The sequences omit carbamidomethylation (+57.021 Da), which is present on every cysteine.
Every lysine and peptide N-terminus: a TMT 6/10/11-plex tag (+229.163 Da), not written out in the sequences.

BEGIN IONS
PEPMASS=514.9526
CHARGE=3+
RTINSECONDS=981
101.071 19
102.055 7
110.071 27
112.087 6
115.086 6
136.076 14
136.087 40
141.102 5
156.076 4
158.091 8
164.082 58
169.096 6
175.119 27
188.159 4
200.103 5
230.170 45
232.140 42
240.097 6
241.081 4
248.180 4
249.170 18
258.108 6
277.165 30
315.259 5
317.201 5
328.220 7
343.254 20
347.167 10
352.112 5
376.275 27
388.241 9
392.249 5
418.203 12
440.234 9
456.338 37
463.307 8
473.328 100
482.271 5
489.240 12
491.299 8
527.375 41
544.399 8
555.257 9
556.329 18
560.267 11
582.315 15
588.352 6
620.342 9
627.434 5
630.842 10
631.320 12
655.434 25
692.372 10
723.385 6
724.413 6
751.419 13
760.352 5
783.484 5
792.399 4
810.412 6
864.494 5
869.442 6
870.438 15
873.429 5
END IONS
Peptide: LIAQQEAAAAN[Deamidated]GR
Confidence: almost certain
Other candidates: none found
Molecular formula: C62[13C]4H112N19[15N]O22
Precursor mass error: -0.3 ppm
Explained intensity: 38%
Backbone bonds with an ion: 11 of 12
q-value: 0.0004
Measured neutral mass: 1541.836 Da
Order taken from the database: none
Fragment annotation: 101.071 is imm(Q), 102.055 is imm(E), 112.087 is imm(R-NH3), 158.091 is y1-NH3, 175.119 is y1, 230.170 is intact tag, 232.140 is y2, 258.108 is int. AAN[Deamidated], 315.259 is a1, 343.254 is b1, 347.167 is y3, 418.203 is y4, 456.338 is b2, 489.240 is y5, 527.375 is b3, 627.434 is a4, 631.320 is y7, 655.434 is b4, 760.352 is y8, 783.484 is b5

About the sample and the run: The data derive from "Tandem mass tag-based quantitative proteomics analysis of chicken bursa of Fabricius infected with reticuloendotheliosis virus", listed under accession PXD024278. Species sampled: Gallus gallus. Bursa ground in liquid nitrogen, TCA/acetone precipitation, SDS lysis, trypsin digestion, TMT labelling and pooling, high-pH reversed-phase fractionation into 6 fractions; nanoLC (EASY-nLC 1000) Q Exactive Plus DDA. The sample: strain: specific-pathogen-free chicken; material: bursa of Fabricius; fraction: 5. Proteins were cut into peptides with trypsin. Acquisition: HCD on Q Exactive Plus.